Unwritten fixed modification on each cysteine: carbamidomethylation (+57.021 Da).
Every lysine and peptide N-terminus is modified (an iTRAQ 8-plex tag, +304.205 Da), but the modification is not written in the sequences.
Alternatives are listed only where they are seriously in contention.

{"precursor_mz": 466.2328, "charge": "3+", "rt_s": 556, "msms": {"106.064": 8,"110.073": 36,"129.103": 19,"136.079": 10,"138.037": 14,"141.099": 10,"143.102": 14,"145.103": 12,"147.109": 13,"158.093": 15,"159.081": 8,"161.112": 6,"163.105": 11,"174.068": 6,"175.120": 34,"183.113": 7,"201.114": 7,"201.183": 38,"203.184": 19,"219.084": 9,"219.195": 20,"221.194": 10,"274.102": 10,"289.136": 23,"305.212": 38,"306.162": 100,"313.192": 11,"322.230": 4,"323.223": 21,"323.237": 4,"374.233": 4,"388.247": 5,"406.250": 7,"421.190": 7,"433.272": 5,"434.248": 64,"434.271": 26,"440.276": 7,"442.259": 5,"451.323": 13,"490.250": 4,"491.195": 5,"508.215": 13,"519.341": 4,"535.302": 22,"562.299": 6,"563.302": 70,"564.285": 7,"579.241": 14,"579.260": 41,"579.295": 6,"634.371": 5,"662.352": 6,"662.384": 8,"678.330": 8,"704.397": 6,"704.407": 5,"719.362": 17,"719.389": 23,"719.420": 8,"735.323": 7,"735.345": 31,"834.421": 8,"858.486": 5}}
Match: EEVGVASDMR
Match probability: 0.99
Mods: only the fixed ones | Chemical formula: C50[13C]7H97N16[15N]O21S | Theoretical neutral mass: 1395.6971 Da | Precursor mass error: -14.7 ppm | Explained intensity: 44% | Bonds covered: 8 of 9 | Precursor neutral mass: 1395.677 Da | Order not fixed by the main ion series: E1-E2
Peak labels: {"y1-17": 158.09, "y1": 175.12, "y2-17": 289.14, "cleaved tag": 305.21, "y2": 306.16, "y3": 421.19, "y4-17": 491.20, "y4": 508.22, "a2": 535.30, "b2": 563.30, "y5": 579.26, "a3": 634.37, "y6": 678.33, "b4": 719.39, "y7": 735.35, "y8": 834.42}

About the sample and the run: The sample was sourced from Arachis hypogaea. Proteomic identification and quantitation of peanut shells under different treatment conditions. Samples were iTRAQ-labelled, pooled into two multiplexed sets, and each set was separated into high-pH reversed-phase fractions analysed by LC-MS/MS. Sample details: run type: fraction series; material: shell; extract: high-pH reversed-phase peptide fraction; itraq channels: mixed treatment conditions. Proteins were proteolysed with trypsin. Instrument used: TripleTOF 5600.